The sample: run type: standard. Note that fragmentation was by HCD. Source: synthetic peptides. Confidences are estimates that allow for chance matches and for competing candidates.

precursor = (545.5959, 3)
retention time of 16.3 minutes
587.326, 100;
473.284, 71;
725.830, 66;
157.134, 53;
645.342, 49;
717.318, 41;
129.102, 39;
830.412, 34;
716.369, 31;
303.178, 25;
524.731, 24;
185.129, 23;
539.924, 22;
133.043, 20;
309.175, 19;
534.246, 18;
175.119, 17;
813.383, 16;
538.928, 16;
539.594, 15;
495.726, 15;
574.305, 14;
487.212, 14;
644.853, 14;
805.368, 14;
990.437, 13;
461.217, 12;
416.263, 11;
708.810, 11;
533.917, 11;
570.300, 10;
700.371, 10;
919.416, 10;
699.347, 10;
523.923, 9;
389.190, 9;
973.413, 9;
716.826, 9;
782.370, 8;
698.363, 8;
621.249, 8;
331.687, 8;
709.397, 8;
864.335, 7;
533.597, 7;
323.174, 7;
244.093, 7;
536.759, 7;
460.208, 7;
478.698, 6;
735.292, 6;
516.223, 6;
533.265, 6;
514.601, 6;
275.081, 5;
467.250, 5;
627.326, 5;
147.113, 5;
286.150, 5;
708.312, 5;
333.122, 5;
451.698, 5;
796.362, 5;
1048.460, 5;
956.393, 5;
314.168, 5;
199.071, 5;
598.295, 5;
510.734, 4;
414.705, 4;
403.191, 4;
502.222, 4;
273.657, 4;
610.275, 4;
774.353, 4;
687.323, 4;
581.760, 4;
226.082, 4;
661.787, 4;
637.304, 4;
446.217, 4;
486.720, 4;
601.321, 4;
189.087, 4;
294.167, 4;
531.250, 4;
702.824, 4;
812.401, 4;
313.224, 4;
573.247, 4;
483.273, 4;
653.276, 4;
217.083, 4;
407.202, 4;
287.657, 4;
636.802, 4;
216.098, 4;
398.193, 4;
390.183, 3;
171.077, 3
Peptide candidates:
- ALKC[Carbamidomethyl]TAC[Carbamidomethyl]NENGLQR - 0.99
Elemental formula: C64H111N23O23S2 | Theoretical neutral mass: 1633.7665 Da | Precursor mass error: -0.4 ppm | Cleavages seen: 12 of 13 | Measured neutral mass: 1633.766 Da | Residues whose order the peaks leave open: C4-T5
Peak labels: y5 = 587.326, y4 = 473.284, y12^2+ = 725.830, a2 = 157.134, b6 = 645.342, y12-NH3^2+ = 717.318, y7 = 830.412, y6 = 716.369, y2 = 303.178, b9^2+ = 524.731, b2 = 185.129, parent-NH3^3+ = 539.924, imm(C(cam)) = 133.043, y1 = 175.119, y7-NH3 = 813.383, parent-H2O^3+ = 539.594, y8^2+ = 495.726, b5 = 574.305, y8-NH3^2+ = 487.212, b7 = 805.368, y8 = 990.437, KC[Carbamidomethyl]TA internal = 461.217, y3 = 416.263, y5-NH3 = 570.300, b8 = 919.416, y6-NH3 = 699.347, y8-NH3 = 973.413, y12-H2O^2+ = 716.826, y13^2+ = 782.370, y6-H2O = 698.363, b6^2+ = 323.174, NE internal = 244.093, b8^2+ = 460.208, b9-NH3^2+ = 516.223, C[Carbamidomethyl]N internal = 275.081, b6-H2O = 627.326, y2-NH3 = 286.150, C[Carbamidomethyl]TA internal = 333.122, b8-NH3^2+ = 451.698, b9 = 1048.460, b6-H2O^2+ = 314.168, b7^2+ = 403.191, b11^2+ = 610.275, b10^2+ = 581.760, NE-H2O internal = 226.082, y11^2+ = 661.787, y8-H2O^2+ = 486.720, y5^2+ = 294.167, y9^2+ = 531.250, y7-H2O = 812.401, b3 = 313.224, b10-NH3^2+ = 573.247, y11-NH3^2+ = 653.276, y7-NH3^2+ = 407.202, b5^2+ = 287.657, NE-CO internal = 216.098, KC[Carbamidomethyl]T internal = 390.183